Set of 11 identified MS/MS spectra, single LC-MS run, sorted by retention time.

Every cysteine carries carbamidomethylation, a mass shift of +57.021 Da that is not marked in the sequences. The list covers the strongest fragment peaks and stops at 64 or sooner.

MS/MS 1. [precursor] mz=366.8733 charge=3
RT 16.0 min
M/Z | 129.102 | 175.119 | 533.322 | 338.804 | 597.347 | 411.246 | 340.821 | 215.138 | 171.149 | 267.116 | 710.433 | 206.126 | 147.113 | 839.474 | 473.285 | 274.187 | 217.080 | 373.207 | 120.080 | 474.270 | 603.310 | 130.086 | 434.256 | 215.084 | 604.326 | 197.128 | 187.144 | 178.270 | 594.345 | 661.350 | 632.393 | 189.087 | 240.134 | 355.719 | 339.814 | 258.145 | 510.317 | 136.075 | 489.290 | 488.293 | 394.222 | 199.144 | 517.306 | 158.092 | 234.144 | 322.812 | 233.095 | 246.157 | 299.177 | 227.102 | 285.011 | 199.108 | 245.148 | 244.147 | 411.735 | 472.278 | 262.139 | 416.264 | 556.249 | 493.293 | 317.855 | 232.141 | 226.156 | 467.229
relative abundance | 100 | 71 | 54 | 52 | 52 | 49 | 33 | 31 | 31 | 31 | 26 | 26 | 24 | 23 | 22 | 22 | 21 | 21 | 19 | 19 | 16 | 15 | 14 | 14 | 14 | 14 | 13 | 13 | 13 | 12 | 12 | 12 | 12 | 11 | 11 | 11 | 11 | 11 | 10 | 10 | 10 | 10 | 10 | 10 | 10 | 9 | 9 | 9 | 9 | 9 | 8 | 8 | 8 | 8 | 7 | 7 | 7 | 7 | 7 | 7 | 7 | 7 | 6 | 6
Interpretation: MKELSVHVR
How sure: 0.98
Ions assigned:
* 175.119 = y1 +R
* 274.187 = y2 +V
* 411.246 = y3 +H
* 206.126 = y3^2+
* 510.317 = y4 +V
* 597.347 = y5 +S
* 299.177 = y5^2+
* 710.433 = y6 +L
* 355.719 = y6^2+
* 839.474 = y7 +E
* 158.092 = y1-17
* 394.222 = y3-17
* 493.293 = y4-17

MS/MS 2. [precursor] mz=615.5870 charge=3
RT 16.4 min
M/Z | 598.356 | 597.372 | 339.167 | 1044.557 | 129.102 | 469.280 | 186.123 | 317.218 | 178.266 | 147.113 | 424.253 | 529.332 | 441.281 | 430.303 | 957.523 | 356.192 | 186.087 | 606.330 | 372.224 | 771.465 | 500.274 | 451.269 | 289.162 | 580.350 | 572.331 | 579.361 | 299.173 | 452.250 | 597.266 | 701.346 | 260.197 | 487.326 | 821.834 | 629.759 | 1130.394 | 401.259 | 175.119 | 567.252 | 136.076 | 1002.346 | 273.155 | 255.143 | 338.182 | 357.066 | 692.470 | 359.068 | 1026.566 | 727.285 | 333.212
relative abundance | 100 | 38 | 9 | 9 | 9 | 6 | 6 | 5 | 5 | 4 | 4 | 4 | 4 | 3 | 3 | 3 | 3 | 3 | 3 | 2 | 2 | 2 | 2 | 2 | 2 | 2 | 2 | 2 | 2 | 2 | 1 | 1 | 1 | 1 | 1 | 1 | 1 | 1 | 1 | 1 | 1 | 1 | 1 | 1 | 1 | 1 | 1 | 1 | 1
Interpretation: ANQCLKQDCCYDNR
How sure: 0.90
Ions assigned:
* 175.119 = y1 +R
* 289.162 = y2 +N
* 567.252 = y4 +YD
* 727.285 = y5 +C
* 1002.346 = y7 +DC
* 1130.394 = y8 +Q
* 629.759 = y9^2+ +K
* 186.087 = b2 +AN
* 821.834 = y12-17^2+
* 136.076 = imm(Y)
Probably co-isolated: GKSGEIEPVSVK (2+, m/z 615.34): y1 147.113, b2 186.123, b3 273.155, y3 333.212, y5 529.332, b7 701.346, y7 771.465, y9 957.523, y10 1044.557

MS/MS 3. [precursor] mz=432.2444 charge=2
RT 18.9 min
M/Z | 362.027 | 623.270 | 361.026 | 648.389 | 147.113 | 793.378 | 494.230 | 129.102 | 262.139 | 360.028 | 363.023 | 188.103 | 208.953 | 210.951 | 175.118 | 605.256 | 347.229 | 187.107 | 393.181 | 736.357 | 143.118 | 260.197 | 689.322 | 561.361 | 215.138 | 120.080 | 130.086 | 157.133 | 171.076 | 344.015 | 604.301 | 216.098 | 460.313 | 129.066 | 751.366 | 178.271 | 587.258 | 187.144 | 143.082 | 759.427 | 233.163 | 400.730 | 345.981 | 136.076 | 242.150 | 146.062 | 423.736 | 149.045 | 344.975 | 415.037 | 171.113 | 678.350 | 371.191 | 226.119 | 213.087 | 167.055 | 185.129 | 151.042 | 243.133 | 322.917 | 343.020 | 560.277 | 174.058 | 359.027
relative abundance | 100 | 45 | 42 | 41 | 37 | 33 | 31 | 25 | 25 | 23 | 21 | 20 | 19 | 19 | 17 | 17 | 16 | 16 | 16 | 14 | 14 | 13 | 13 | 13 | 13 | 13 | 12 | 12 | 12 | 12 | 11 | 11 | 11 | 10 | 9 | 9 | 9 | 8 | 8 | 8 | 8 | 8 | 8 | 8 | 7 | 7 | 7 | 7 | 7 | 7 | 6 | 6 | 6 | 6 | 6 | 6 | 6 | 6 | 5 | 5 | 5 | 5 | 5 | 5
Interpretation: NTSTLSLK
How sure: 0.99
Ions assigned:
* 147.113 = y1 +K
* 260.197 = y2 +L
* 347.229 = y3 +S
* 460.313 = y4 +L
* 561.361 = y5 +T
* 648.389 = y6 +S
* 216.098 = b2 +NT
* 129.102 = y1-18
* 130.086 = y1-17
* 188.103 = a2
* 423.736 = parent-17^2+

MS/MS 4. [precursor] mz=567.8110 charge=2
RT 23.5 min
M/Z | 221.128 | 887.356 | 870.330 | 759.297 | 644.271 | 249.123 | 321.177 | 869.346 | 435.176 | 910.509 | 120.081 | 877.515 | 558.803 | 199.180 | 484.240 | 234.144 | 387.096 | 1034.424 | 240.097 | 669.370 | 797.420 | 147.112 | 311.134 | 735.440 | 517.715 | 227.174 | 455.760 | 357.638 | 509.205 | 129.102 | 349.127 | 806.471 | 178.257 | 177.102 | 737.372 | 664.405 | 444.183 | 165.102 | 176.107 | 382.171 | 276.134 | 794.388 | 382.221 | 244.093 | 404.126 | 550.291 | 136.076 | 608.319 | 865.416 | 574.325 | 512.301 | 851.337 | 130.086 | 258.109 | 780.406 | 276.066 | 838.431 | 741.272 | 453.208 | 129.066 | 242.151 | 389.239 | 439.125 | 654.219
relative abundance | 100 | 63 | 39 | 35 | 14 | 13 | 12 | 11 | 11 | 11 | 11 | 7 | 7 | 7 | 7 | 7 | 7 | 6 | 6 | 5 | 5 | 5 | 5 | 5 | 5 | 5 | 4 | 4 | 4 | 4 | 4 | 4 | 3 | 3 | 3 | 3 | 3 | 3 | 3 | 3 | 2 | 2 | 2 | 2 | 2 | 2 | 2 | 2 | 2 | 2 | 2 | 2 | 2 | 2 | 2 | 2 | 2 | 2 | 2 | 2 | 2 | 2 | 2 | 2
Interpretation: EQAAAFKLEK
How sure: 0.90
Ions assigned:
* 147.112 = y1 +K
* 389.239 = y3 +LE
* 664.405 = y5 +FK
* 735.440 = y6 +A
* 806.471 = y7 +A
* 877.515 = y8 +A
* 258.109 = b2 +EQ
* 129.102 = y1-18
* 130.086 = y1-17
* 240.097 = b2-18
* 311.134 = b3-18
* 382.171 = b4-18
* 453.208 = b5-18
* 558.803 = parent-18^2+
* 120.081 = imm(F)
Probably co-isolated: TFQDCYSSK (2+, m/z 568.24): y2 234.144, b2 249.123, y3 321.177, y4 484.240, y5 644.271, y6 759.297, y7 887.356, y8 1034.424

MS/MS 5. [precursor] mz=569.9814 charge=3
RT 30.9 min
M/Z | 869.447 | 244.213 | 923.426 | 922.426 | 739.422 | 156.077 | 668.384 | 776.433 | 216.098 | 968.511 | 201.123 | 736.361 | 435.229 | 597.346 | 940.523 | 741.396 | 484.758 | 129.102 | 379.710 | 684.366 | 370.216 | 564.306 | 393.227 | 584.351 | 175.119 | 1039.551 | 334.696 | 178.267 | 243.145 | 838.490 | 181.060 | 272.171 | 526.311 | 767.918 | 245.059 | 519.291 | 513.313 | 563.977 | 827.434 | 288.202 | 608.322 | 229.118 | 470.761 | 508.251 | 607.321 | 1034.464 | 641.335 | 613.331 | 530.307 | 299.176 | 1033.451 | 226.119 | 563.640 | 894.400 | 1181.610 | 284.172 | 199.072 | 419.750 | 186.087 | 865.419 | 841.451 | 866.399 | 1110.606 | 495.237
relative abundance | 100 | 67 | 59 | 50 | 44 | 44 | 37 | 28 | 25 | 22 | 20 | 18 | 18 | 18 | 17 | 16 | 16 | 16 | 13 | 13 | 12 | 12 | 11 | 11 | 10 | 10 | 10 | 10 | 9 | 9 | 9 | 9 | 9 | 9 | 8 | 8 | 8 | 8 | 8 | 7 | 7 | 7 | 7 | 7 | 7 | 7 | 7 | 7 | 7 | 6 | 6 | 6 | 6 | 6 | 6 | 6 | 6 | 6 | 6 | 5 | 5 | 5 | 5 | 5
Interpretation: VAQAARAAAASPPSRQR
How sure: 0.90
Ions assigned:
* 175.119 = y1 +R
* 827.434 = y7
* 299.176 = b3 +VAQ
* 597.346 = b6 +AAR
* 668.384 = b7 +A
* 334.696 = b7^2+
* 739.422 = b8 +A
* 370.216 = b8^2+
* 968.511 = b11 +AAS
* 484.758 = b11^2+
* 563.977 = parent-18^3+
* 564.306 = parent-17^3+
Probably co-isolated: SQGEEVDFAR (2+, m/z 569.26): b2 216.098, y3 393.227, y4 508.251, y5 607.321, y6 736.361, y8 922.426

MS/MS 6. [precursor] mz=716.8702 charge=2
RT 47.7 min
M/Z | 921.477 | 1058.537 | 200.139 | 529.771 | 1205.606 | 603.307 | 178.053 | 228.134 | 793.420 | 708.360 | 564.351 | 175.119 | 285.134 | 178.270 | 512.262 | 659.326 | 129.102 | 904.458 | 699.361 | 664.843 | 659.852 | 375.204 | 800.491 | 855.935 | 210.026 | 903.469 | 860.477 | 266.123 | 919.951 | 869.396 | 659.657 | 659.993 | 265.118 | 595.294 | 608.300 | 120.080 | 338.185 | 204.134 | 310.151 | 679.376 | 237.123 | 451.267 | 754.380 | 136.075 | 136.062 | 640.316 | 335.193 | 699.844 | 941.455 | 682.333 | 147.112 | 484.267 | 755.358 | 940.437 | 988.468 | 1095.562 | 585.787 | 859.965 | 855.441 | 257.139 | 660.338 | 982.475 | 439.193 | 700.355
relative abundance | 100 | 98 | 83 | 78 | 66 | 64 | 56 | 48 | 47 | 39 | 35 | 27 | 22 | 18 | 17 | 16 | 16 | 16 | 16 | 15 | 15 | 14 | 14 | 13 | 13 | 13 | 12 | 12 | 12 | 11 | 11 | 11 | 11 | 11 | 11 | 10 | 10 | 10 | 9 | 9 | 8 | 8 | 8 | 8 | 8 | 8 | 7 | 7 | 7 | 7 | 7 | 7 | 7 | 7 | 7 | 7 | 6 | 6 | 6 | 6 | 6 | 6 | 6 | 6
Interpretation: NIFHQNDIIYR
How sure: 0.99
Ions assigned:
* 175.119 = y1 +R
* 338.185 = y2 +Y
* 451.267 = y3 +I
* 564.351 = y4 +I
* 679.376 = y5 +D
* 793.420 = y6 +N
* 921.477 = y7 +Q
* 1058.537 = y8 +H
* 529.771 = y8^2+
* 1205.606 = y9 +F
* 603.307 = y9^2+
* 659.852 = y10^2+ +I
* 228.134 = b2 +NI
* 375.204 = b3 +F
* 512.262 = b4 +H
* 640.316 = b5 +Q
* 869.396 = b7 +ND
* 982.475 = b8 +I
* 1095.562 = b9 +I
* 903.469 = y7-18
* 904.458 = y7-17
* 200.139 = a2
* 484.267 = a4
* 708.360 = parent-17^2+
* 257.139 = int FH-28
* 266.123 = int HQ
* 285.134 = int FH
* 120.080 = imm(F)
* 136.075 = imm(Y)

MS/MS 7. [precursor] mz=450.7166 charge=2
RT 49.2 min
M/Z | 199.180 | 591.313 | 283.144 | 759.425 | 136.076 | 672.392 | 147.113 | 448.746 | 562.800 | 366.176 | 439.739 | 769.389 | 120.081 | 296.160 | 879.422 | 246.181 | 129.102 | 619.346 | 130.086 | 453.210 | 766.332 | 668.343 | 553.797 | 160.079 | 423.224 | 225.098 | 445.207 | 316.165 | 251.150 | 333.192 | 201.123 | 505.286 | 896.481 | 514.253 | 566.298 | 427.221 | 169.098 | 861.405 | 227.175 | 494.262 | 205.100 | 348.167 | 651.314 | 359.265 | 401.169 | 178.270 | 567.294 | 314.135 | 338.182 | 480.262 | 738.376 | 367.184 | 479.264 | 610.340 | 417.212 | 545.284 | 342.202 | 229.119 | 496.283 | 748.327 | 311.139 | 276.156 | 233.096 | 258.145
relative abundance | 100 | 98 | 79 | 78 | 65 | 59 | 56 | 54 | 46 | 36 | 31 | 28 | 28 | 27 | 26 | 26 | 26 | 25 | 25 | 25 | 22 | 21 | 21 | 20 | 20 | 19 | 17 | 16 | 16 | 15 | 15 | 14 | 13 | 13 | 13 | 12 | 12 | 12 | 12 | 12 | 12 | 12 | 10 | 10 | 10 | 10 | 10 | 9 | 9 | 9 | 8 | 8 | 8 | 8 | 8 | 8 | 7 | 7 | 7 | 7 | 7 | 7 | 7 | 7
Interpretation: MTTSFWK
How sure: 0.99
Ions assigned:
* 147.113 = y1 +K
* 333.192 = y2 +W
* 480.262 = y3 +F
* 567.294 = y4 +S
* 668.343 = y5 +T
* 769.389 = y6 +T
* 233.096 = b2 +MT
* 129.102 = y1-18
* 130.086 = y1-17
* 316.165 = y2-17
* 651.314 = y5-17
* 205.100 = a2
* 120.081 = imm(F)

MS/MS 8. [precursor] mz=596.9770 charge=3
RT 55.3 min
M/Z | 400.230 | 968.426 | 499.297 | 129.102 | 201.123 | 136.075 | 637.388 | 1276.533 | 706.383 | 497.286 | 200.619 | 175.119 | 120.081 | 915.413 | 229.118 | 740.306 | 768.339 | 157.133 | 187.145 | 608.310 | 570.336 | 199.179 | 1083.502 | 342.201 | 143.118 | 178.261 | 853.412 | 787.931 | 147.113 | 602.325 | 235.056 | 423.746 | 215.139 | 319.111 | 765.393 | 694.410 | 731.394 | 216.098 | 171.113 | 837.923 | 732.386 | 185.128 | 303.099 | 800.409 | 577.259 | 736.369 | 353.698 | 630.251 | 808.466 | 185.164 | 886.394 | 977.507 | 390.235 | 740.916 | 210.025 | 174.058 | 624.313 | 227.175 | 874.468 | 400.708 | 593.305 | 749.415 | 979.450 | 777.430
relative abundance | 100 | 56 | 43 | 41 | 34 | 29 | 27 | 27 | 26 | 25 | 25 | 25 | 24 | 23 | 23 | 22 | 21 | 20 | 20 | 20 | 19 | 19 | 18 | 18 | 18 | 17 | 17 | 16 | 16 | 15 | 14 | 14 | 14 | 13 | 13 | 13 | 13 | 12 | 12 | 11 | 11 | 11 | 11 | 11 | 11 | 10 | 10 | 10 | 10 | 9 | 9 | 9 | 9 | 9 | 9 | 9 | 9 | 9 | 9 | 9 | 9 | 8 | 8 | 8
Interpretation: AVFHMDNAYKIPNIR
How sure: 0.90
Ions assigned:
* 175.119 = y1 +R
* 499.297 = y4 +PNI
* 602.325 = y10^2+
* 736.369 = y12^2+ +HM
* 171.113 = b2 +AV
* 886.394 = b8
* 143.118 = a2
* 120.081 = imm(F)
* 136.075 = imm(Y)

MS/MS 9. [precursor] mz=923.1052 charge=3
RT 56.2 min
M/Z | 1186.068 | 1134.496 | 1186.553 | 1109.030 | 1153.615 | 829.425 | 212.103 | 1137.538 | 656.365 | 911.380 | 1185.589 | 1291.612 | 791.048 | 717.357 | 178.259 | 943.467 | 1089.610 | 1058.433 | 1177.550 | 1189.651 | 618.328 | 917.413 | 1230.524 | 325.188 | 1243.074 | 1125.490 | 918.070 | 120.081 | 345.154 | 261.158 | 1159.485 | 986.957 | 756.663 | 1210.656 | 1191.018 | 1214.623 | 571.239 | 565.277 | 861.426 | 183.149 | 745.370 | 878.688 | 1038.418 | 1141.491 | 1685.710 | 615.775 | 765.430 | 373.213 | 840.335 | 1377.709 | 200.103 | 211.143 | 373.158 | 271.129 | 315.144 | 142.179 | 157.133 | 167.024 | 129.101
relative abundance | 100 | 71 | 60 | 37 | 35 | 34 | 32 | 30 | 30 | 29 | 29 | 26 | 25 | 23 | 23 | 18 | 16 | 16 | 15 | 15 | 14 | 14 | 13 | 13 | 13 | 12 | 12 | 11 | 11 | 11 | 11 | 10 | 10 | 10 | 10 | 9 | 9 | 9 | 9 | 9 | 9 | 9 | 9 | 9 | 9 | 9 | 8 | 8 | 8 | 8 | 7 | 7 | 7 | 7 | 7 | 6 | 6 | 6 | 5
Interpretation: EANHLCDAFTAQAGQPINPNPM[+15.9949]LNK
How sure: 0.90
Ions assigned:
* 261.158 = y2 +NK
* 618.328 = y5 +PM[+15.9949]L
* 829.425 = y7 +PN
* 943.467 = y8 +N
* 1153.615 = y10 +PI
* 565.277 = b5
* 840.335 = b7 +CD
* 911.380 = b8 +A
* 1058.433 = b9 +F
* 1159.485 = b10 +T
* 1230.524 = b11 +A
* 615.775 = b11^2+
* 129.101 = y1-18
* 765.430 = y7-64
* 1089.610 = y10-64
* 1141.491 = b10-18
* 571.239 = b10-18^2+
* 917.413 = parent-17^3+
* 325.188 = int PIN
* 120.081 = imm(F)

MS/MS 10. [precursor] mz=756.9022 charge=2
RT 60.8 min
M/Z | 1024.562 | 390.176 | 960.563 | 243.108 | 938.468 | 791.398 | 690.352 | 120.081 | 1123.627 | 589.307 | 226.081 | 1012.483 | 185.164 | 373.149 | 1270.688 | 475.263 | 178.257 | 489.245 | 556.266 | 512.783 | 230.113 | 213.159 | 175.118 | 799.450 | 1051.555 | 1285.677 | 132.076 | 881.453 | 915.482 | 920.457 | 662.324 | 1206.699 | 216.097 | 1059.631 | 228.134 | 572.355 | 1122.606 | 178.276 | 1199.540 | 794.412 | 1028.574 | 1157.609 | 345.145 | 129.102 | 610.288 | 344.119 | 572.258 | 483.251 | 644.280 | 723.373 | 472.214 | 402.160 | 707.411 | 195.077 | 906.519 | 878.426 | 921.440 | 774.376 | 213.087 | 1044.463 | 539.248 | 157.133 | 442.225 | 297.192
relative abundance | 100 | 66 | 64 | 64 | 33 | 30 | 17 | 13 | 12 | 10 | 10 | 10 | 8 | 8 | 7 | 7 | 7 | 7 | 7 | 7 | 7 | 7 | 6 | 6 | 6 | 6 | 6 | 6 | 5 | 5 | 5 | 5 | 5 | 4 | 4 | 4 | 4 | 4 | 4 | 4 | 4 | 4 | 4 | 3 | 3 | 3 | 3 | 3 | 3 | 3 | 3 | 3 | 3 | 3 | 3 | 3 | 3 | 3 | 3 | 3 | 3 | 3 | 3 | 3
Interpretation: NQFVPGAPLM[+15.9949]GPLR
How sure: 0.90
Ions assigned:
* 175.118 = y1 +R
* 589.307 = y5
* 799.450 = y7 +PL
* 1024.562 = y10 +PGA
* 512.783 = y10^2+
* 1123.627 = y11 +V
* 1270.688 = y12 +F
* 243.108 = b2 +NQ
* 390.176 = b3 +F
* 489.245 = b4 +V
* 960.563 = y10-64
* 1059.631 = y11-64
* 1206.699 = y12-64
* 226.081 = b2-17
* 373.149 = b3-17
* 472.214 = b4-17
* 120.081 = imm(F)
Probably co-isolated: IVNDNPYGNGTAIFTTNGATAR (3+, m/z 756.37): b2 213.159, b4 442.225, y5 475.263, y7 690.352, y8 791.398, y9 938.468, y10 1051.555

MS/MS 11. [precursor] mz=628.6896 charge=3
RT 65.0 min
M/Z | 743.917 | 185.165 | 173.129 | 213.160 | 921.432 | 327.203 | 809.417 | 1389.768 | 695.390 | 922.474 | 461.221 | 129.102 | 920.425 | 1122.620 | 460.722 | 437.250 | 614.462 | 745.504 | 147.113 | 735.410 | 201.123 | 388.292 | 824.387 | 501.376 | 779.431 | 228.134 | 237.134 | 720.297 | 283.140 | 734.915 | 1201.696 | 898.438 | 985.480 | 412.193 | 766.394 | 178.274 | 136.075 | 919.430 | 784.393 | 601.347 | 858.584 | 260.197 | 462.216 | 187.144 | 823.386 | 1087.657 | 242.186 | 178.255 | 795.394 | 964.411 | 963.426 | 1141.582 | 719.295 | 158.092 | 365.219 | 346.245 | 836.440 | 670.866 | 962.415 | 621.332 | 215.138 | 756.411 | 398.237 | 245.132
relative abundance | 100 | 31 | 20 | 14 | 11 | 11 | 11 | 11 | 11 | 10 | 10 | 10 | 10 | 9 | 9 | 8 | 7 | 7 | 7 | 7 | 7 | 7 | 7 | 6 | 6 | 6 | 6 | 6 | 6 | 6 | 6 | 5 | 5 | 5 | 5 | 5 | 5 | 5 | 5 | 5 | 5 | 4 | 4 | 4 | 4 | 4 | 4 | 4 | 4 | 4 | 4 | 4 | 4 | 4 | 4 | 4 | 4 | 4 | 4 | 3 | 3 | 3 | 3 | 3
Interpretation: VLNAPPGISLISFNDKAK
How sure: 0.90
Ions assigned:
* 147.113 = y1 +K
* 346.245 = y3 +KA
* 809.417 = y7
* 1122.620 = y10 +SLI
* 1389.768 = y13 +PGI
* 695.390 = y13^2+
* 743.917 = y14^2+ +P
* 779.431 = y15^2+ +A
* 213.160 = b2 +VL
* 327.203 = b3 +N
* 398.237 = b4 +A
* 129.102 = y1-18
* 201.123 = y2-17
* 734.915 = y14-18^2+
* 735.410 = y14-17^2+
* 185.165 = a2
* 228.134 = int LN
* 283.140 = int NAP
* 365.219 = int PPGI

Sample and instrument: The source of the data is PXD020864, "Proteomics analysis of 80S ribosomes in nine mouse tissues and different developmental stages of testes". Organism(s): Mus musculus. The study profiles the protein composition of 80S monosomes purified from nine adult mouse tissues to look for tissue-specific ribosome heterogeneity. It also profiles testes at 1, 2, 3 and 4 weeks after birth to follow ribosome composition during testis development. Enzymatic digestion was performed using trypsin. The mass spectrometer used was Orbitrap Fusion Lumos, with HCD as the fragmentation method.